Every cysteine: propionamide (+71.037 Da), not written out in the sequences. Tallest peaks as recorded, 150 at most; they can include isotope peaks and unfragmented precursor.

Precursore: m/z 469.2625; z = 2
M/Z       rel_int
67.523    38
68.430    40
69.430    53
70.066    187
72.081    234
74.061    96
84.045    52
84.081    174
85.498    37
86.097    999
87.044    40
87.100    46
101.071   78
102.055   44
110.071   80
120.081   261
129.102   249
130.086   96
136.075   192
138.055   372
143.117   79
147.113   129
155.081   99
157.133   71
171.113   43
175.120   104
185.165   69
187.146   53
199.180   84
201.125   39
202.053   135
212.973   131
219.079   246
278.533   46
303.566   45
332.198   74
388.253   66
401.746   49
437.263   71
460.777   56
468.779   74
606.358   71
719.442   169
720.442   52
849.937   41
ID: AM[Oxidation]LAFLQK (prob. 0.98)
Formula: C43H72N10O11S
Calculated mass: 936.5103 Da
Mass error: +0.2 ppm
Taxon: Bos taurus
Residues whose order the peaks leave open: A1-M2, A4-F5, L6-Q7
Assignments: 84.045 = immonium Q-NH3 | 84.081 = immonium K-NH3 | 86.097 = immonium L/I | 87.100 = immonium L/I iso1 | 101.071 = immonium Q | 120.081 = immonium F | 129.102 = y1-H2O | 130.086 = y1-NH3 | 147.113 = y1 | 155.081 = b2-CH4SO | 219.079 = b2 | 332.198 = int. LAF | 388.253 = y3 | 437.263 = precursor-CH4SO++ | 606.358 = y5 | 719.442 = y6 | 720.442 = y6 iso1

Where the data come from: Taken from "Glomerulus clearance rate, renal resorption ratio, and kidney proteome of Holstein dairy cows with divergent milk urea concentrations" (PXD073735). The sample material stems from Bos taurus. Sample details: strain: German Holstein; material: kidney cortex and medulla; medium: total mixed ration, 15% crude protein. The sample was digested using trypsin. Mass spectrometer used: Q Exactive HF.